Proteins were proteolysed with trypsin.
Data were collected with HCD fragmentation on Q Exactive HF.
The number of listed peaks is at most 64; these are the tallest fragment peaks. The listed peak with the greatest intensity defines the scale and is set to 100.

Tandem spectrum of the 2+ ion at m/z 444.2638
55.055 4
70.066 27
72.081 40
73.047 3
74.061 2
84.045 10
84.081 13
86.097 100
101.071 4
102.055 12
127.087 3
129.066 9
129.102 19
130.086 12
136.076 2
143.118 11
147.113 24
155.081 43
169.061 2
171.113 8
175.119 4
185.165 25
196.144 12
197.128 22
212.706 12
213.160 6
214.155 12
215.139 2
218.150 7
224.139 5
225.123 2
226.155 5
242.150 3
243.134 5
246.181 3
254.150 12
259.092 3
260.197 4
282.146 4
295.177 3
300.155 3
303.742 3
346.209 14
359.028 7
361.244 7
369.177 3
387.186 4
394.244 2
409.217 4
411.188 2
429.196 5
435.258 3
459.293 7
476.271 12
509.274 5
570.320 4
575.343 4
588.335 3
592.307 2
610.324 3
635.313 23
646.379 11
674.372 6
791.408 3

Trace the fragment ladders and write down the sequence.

The neutral mass of the precursor (m/z 444.2638, 2+) is 886.513 Da.

y series, read from the C-terminus, starting from water plus a proton (19.018):
y1 147.113: +128.095 = K
y2 260.197: +113.084 = L/I
y3 361.244: +101.047 = T
y4 476.271: +115.027 = D
y5 575.343: +99.072 = V
y6 646.379: +71.036 = A
Difference between MH+ and the last y ion: 241.14 = a mass that would fit L/I + Q

Reading, N- to C-terminus: [241.14 Da]AVDTLK (unresolved stretches are given as masses). Each L may be isoleucine.

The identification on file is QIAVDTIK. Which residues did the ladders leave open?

Gap 241.14 -> QI (241.143)
Total: 886.512 Da calculated, 886.513 Da from the precursor.

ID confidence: 0.99
Peak labels: imm. L/I 86.10, imm. V 72.08, y1+ 147.11, internal TI-H2O 197.13, y1-H2O+ 129.10, imm. K-NH3 84.08, y4+ 476.27, a2+ 214.16, y1-NH3+ 130.09, y6+ 646.38, internal AV-CO 143.12, imm. Q-NH3 84.05, internal AV 171.11, y3+ 361.24, b2-H2O+ 224.14, b5-H2O+ 509.27, y2+ 260.20, y5+ 575.34, internal AVDT 387.19, a1+ 101.07, b6-H2O+ 610.32, b3-H2O+ 295.18, b2+ 242.15, prec-H2O++ 435.26, internal TI 215.14, imm. T 74.06, b2-NH3+ 225.12, b4-H2O+ 394.24